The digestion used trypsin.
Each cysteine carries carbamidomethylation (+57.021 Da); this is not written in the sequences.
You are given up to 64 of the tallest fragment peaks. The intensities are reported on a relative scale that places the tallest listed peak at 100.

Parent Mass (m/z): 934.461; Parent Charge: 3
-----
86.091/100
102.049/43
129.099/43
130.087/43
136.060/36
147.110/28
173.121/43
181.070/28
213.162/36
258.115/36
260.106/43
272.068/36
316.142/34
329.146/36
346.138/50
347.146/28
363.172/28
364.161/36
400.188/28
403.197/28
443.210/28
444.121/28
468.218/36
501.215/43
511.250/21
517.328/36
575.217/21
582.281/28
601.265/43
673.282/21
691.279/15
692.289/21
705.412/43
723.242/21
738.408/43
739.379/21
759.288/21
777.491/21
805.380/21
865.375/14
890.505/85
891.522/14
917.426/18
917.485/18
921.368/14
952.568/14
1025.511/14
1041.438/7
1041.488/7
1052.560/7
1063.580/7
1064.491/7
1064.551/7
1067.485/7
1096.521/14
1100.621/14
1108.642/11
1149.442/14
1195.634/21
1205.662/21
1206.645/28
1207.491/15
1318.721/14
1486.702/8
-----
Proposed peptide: QFSSCVLIECGDSLDSINATSSAIVK
ID confidence: 90%
Modifications: only the fixed ones | Share of listed intensity explained: 32% | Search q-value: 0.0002 | Precursor neutral mass: 2800.361 Da | Order not fixed by the main ion series: Q1-S3, S4-C5, V6-E9, C10-S13, D15-I17, N18-A19, T20-S21, S22-V25
Labelled peaks: 147.11 y1+ | 517.33 y5+ | 705.41 y7+ | 890.51 y9+ | 1205.66 y12+ | 1318.72 y13+ | 1096.52 y21++ | 363.17 b3+ | 1064.49 b9+ | 129.10 y1-H2O+ | 130.09 y1-NH3+ | 258.12 b2-H2O+ | 346.14 b3-NH3+ | 691.28 b6-H2O+ | 692.29 b6-NH3+ | 805.38 b7-NH3+ | 917.43 b8-H2O+ | 1207.49 b10-NH3+ | 891.52 y9+ isotope